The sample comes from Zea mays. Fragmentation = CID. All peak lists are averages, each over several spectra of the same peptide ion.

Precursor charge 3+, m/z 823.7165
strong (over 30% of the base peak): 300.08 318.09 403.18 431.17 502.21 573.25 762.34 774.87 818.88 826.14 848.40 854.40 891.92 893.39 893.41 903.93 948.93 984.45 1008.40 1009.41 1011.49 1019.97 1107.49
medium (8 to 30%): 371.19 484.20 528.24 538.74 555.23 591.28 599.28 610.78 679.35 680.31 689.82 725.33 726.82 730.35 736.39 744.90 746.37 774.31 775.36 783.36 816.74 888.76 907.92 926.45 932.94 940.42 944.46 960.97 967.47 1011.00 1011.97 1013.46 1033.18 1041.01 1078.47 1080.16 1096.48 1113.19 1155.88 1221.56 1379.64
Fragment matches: y18^2+ 984.45, y19^2+ 1019.97, b3 318.09, b5 502.21, y17^2+ 948.93, b4 431.17, y7 893.39, y16^2+ 891.92, y14^2+ 774.87, b6 573.25, y15^2+ 848.40, b3-H2O 300.08, y8 isotope 1009.41, y8 1008.40, y9 1107.49, y6 762.34, a4 403.18, y13^2+ 725.33, y12^2+ 689.82, y4 528.24, b8 774.31, b6-H2O 555.23, y17-NH3^2+ 940.42, b5-H2O 484.20, y14^2+ isotope 775.36, y5 599.28, int DLAA 371.19, y10^2+ 610.78
Peptide matches:
- DSDLAANSFVASALVDMYASHER, 99%
Mods: none | Chemical formula: C105H161N29O38S | Calculated monoisotopic mass: 2468.1278 Da